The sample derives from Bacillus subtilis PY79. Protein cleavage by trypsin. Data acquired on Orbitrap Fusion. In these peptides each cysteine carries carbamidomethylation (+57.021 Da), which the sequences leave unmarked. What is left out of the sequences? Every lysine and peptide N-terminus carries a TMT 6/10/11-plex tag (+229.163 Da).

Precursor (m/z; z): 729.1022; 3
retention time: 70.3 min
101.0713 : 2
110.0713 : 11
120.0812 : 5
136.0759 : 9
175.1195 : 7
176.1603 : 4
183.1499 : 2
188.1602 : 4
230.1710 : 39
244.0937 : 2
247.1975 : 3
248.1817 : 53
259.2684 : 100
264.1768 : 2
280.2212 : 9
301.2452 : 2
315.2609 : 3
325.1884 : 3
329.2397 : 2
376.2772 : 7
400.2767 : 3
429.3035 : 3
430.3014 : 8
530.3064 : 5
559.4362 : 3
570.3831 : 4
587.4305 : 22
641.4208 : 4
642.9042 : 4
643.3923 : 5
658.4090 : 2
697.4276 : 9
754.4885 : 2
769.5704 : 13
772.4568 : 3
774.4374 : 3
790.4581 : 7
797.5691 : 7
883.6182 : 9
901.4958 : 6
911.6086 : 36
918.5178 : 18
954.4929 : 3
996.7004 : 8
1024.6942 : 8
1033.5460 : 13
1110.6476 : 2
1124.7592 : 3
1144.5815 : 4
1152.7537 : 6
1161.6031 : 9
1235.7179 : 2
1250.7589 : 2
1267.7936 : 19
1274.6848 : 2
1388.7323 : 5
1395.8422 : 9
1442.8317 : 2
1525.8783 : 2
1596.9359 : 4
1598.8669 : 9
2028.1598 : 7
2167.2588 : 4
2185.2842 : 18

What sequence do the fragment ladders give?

The neutral mass of the precursor (m/z 729.1022, 3+) is 2184.285 Da.

The y ladder begins at 19.018 (water plus a proton) and is read from the C-terminus:
y1 175.1195: +156.1017 = R
y? 530.3064: +355.1869 = a gap of unknown composition
y? 643.3923: +113.0859 = L/I
y? 790.4581: +147.0658 = F
y? 918.5178: +128.0597 = Q
y? 1033.5460: +115.0282 = D
y? 1161.6031: +128.0571 = Q
y? 1274.6848: +113.0817 = L/I
y? 1388.7323: +114.0475 = N
y? 1598.8669: +210.1346 = possibly L/I + P (order not shown)
Subtracting the last y ion from MH+: 586.43 = K(+229.16) with the terminal +229.16

b series | from N-terminus | start H+ (1.007):
b1 587.4305: +586.4232 = K(+229.16) with the terminal +229.16
b3 797.5691: +210.1386 = possibly L/I + P (order not shown)
b4 911.6086: +114.0395 = N
b5 1024.6942: +113.0856 = L/I
b6 1152.7537: +128.0595 = Q
b8 1395.8422: +243.0885 = possibly D + Q, or E + N, or G + W (order not shown)

Reading, N- to C-terminus: K[gap 210.1386]NLQDQFL[gap 355.1869]R (unresolved stretches are given as masses). L stands for leucine or isoleucine, which have the same mass.

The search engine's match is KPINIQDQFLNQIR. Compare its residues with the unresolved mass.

210.1386 Da is PI, whose residues add up to 210.137.
355.1869 Da is NQI, whose residues add up to 355.186.
Calculated mass 2184.278 Da; observed 2184.285 Da.

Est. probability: 99%
Labelled peaks: 230.1710: cleaved tag, 911.6086: b4, 587.4305: b1, 918.5178: y7, 2185.2842: prec, 1033.5460: y8, 769.5704: a3, 1598.8669: y13, 883.6182: a4, 1161.6031: y9, 1395.8422: b8, 996.7004: a5, 1024.6942: b5, 797.5691: b3, 790.4581: y6, 175.1195: y1, 1152.7537: b6, 901.4958: y7-NH3, 530.3064: y4, 1388.7323: y11, 120.0812: immonium F, 643.3923: y5, 1144.5815: y9-NH3, 325.1884: internal-PIN, 559.4362: a1, 1124.7592: a6, 1525.8783: b9-NH3, 1250.7589: b7-NH3, 101.0713: immonium Q, 1274.6848: y10